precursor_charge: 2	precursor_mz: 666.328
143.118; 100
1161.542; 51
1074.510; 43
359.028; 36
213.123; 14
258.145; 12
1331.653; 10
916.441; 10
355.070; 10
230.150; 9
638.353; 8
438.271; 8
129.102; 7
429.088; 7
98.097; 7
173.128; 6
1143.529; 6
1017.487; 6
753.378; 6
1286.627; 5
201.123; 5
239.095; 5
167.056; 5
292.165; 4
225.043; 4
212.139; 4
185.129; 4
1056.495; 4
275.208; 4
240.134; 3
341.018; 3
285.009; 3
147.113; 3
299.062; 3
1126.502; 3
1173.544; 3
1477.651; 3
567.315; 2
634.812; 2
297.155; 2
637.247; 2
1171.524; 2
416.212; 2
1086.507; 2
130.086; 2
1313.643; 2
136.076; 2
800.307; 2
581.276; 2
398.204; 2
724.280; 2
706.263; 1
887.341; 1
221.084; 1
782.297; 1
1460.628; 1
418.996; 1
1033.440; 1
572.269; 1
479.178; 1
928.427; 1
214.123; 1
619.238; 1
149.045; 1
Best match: (cam)-LSGTYDAEYKK (prob. 60%)
Peaks accounted for:
129.102,y1-H2O
130.086,y1-NH3
136.076,imm(Y)
143.118,a1
147.113,y1
230.150,a2
240.134,b2-H2O
258.145,b2
275.208,y2
292.165,internal YK
297.155,b3-H2O
398.204,b4-H2O
416.212,b4
438.271,y3
479.178,internal YDAE
567.315,y4
572.269,y10-H2O++
581.276,y10++
638.353,y5
753.378,y6
916.441,y7
1017.487,y8
1056.495,y9-H2O
1074.510,y9
1143.529,y10-H2O
1161.542,y10
1331.653,parent

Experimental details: The sample analysed here came from Flavobacterium johnsoniae. Conditions of this sample: strain: CJ1827 (streptomycin-resistant derivative of ATCC 17061); material: cell lysate; medium: Casitone Yeast Extract (CYE); extract: anti-GFP co-immunoprecipitation after DSSO cross-linking. Protease used: trypsin. Instrument: Q Exactive Plus. These are deconvoluted peaks, so an ion of higher charge, the precursor included, can appear at its 1+ m/z.